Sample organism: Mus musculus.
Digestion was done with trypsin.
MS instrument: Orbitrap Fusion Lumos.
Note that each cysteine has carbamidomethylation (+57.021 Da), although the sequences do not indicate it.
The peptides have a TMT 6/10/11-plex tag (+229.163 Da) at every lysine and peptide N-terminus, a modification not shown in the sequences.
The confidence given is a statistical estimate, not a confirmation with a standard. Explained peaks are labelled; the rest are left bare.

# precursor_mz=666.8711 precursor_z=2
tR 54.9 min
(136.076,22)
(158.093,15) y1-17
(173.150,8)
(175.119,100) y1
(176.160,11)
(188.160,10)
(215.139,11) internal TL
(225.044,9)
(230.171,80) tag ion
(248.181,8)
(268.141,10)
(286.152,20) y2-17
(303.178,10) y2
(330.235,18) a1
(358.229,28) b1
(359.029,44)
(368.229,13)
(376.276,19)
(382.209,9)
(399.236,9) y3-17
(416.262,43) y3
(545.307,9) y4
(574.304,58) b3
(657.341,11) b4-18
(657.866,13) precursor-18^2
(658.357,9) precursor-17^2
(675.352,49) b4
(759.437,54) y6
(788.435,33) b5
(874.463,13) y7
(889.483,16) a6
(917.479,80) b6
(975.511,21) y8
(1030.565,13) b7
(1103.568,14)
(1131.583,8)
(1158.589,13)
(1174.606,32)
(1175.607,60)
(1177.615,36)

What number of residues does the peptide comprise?
Peptide length = 9 residues.

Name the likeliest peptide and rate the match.
QTDTLELQR (confidence 0.99)

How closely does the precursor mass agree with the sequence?
m/z calculated: 666.8697. Resulting error: +2.1 ppm.

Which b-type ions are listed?
b1, b3, b4, b5, b6 and b7.